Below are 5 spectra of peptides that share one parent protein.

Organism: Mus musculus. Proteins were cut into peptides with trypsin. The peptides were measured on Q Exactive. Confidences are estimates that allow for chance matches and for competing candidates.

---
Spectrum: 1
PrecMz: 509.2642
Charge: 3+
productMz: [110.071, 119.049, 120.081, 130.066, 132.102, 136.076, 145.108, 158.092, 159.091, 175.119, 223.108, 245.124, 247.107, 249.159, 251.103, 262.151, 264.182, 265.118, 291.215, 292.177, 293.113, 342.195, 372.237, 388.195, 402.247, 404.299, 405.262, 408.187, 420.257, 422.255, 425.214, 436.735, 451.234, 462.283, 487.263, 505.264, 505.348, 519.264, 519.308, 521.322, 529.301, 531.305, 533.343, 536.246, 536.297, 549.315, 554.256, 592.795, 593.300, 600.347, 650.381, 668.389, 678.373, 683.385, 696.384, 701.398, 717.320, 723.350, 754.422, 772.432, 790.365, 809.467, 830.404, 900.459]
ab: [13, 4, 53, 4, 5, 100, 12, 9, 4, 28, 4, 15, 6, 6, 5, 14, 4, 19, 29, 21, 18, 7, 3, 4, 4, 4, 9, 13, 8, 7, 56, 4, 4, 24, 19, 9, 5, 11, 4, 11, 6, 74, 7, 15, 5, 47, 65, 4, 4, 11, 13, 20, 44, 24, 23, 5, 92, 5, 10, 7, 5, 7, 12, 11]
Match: (itraq4)-FLGSFLYEYSR
Confidence in the match: very high, 99%
Ions assigned:
Imm-Y	136.076
y5+	717.320
b4-H2O+	531.305
y4+	554.256
y3+	425.214
Imm-F	120.081
b4+	549.315
b5-H2O+	678.373
y1+	175.119
b3+	462.283
b5+	696.384
b1+	292.177
a5+	668.389
int(YE-CO)	265.118
int(YE)	293.113
y4-H2O+	536.246
y2-NH3+	245.124
y2+	262.151
y3-NH3+	408.187
tag ion	145.108
y6+	830.404
a4+	521.322
b2+	405.262
y1-NH3+	158.092
b6+	809.467
int(YS)	251.103
a1+	264.182
int(YS-CO)	223.108

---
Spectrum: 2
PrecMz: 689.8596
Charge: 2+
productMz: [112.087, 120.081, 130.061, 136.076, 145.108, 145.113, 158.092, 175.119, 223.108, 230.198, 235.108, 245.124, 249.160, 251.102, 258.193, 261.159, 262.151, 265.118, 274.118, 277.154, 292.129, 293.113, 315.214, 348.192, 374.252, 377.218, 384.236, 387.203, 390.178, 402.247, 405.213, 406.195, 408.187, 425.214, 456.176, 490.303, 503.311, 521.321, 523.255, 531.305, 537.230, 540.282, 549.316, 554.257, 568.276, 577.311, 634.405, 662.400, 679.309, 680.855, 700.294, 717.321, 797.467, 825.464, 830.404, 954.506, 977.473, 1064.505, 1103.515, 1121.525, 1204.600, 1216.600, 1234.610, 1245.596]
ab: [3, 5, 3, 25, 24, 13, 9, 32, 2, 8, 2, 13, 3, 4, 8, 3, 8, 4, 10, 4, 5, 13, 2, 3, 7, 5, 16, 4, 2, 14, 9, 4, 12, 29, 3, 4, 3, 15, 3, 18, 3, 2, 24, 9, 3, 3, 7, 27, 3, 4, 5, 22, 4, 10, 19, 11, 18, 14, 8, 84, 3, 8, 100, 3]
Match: (itraq4)-LGSFLYEYSR
Confidence in the match: very high, 99%
Ions assigned:
y9+	1121.525
y1+	175.119
y3+	425.214
b5+	662.400
Imm-Y	136.076
b4+	549.316
tag ion	145.108
y5+	717.321
y6+	830.404
b4-H2O+	531.305
y7+	977.473
b3-H2O+	384.236
a4+	521.321
y8+	1064.505
b3+	402.247
y2-NH3+	245.124
int(YE)	293.113
y3-NH3+	408.187
b7+	954.506
b6+	825.464
int(GSF-H2O)	274.118
int(GSFL)	405.213
y1-NH3+	158.092
y4+	554.257
b1+	258.193
a1+	230.198
y9-H2O+	1103.515
y2+	262.151
a3+	374.252
a5+	634.405
Imm-F	120.081
int(GSF)	292.129
y5-NH3+	700.294
int(LYE)	406.195
int(YE-CO)	265.118
int(YS)	251.102
int(LY)	277.154
parent-H2O++	680.855
a6+	797.467
int(LY-CO)	249.160
int(YEY)	456.176
Imm-R-NH3	112.087
y4-NH3+	537.230
int(FL)	261.159
b9+	1204.600
int(SFL)	348.192
b2+	315.214
int(SF)	235.108
int(YS-CO)	223.108

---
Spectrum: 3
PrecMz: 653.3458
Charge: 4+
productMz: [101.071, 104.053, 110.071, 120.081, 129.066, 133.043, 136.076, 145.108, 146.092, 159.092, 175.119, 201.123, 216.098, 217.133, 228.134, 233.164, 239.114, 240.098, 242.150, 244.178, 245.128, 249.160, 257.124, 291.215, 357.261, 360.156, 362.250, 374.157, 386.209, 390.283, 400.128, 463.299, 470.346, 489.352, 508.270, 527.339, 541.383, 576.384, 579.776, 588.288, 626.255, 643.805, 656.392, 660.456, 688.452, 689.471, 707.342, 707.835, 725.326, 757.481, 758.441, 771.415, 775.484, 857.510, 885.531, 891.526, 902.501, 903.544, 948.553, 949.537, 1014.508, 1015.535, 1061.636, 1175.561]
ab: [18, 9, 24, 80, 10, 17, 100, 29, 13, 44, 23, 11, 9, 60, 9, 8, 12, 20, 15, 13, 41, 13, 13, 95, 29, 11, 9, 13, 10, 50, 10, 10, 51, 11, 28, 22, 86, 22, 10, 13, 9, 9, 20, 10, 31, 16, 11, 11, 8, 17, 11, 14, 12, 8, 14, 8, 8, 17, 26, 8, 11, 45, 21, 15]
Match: (itraq4)-VLIAFSQYLQQC(cam)PFDEHVK(itraq4)
Confidence in the match: very high, 99%
Ions assigned:
Imm-Y	136.076
y1+	291.215
b4+	541.383
Imm-F	120.081
int(PF-CO)	217.133
b3+	470.346
y2+	390.283
y7+	1015.535
int(PF)	245.128
b5+	688.452
b2+	357.261
tag ion	145.108
y7++	508.270
Imm-H	110.071
y3+	527.339
y4+	656.392
Imm-Q	101.071
b6-H2O+	757.481
b7+	903.544
Imm-C(cam)	133.043
y8+	1175.561
int(LQ)	242.150
y5+	771.415
b7-H2O+	885.531
b1+	244.178
int(QQ)	257.124
y8++	588.288
b6+	775.484
int(PFD)	360.156
y10-H2O++	707.342
y10-NH3++	707.835
y8-NH3++	579.776
a5+	660.456
y5++	386.209
int(PFDEH)	626.255
y9-NH3++	643.805
int(SQ)	216.098
int(PFDEHV)	725.326

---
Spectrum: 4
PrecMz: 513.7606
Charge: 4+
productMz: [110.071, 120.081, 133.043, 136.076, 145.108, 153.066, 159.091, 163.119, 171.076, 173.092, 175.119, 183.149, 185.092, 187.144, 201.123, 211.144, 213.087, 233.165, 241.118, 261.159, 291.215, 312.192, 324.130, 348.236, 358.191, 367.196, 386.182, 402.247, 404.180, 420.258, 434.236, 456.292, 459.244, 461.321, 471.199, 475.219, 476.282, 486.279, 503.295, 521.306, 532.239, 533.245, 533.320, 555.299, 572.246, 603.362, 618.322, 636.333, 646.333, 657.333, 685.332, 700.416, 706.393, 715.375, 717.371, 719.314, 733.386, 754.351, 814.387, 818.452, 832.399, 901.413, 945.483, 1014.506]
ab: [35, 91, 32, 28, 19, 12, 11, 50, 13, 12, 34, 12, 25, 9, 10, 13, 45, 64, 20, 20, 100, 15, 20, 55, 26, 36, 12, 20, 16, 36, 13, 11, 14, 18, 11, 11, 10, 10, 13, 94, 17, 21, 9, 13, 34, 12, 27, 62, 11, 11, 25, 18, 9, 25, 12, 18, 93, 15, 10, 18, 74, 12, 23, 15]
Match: LFTFHADIC(cam)TLPDTEK(itraq4)
Confidence in the match: very high, 99%
Ions assigned:
y1+	291.215
y3+	521.306
y5+	733.386
Imm-F	120.081
b7+	832.399
a2+	233.165
y4+	636.333
int(PD)	213.087
y5++	367.196
y2+	420.258
Imm-H	110.071
Imm-C(cam)	133.043
y4-H2O+	618.322
y5-H2O++	358.191
int(PD-CO)	185.092
y5-H2O+	715.375
b8+	945.483
b2+	261.159
int(HAD)	324.130
y2-H2O+	402.247
tag ion	145.108
int(TLP)	312.192
y3-H2O+	503.295
int(LP)	211.144
int(TFH)	386.182
int(LP-CO)	183.149
b6+	717.371
int(FHAD)	471.199
b5+	646.333
b7-H2O+	814.387

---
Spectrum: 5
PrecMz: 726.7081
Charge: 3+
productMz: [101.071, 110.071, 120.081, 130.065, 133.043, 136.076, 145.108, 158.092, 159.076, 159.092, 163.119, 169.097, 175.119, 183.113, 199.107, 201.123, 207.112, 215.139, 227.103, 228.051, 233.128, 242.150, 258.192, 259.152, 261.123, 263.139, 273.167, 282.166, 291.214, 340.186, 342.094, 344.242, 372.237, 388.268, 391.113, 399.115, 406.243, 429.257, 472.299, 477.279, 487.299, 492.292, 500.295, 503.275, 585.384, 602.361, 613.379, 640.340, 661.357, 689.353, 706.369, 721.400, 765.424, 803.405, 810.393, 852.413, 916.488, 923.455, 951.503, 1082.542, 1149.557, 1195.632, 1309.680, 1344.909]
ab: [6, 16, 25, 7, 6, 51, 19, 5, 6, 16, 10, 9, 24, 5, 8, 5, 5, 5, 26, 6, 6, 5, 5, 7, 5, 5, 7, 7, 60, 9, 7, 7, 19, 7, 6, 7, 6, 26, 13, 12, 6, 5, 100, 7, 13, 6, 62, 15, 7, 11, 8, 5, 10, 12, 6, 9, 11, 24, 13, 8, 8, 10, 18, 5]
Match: (itraq4)-HPYFYAPELLYYAN(deam)K(itraq4)
Confidence in the match: very high, 99%
Ions assigned:
y1+	291.214
Imm-Y	136.076
Imm-F	120.081
b6+	923.455
tag ion	145.108
y10-NH3+	1309.680
Imm-H	110.071
y4+	640.340
y3+	477.279
y5+	803.405
y6+	916.488
b4+	689.353
b5+	852.413
int(PEL)	340.186
b8+	1149.557
a4+	661.357
b1+	282.166
y2+	406.243

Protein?
Albumin (ALB, P02769, Bos taurus).

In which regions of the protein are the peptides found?
VLIAFSQYLQQCPFDEHVK (47-65), HPYFYAPELLYYANK (169-183), FLGSFLYEYSR (349-359), LGSFLYEYSR (350-359), LFTFHADICTLPDTEK (529-544).

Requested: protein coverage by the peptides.
61 of 607 amino acid residues (10%).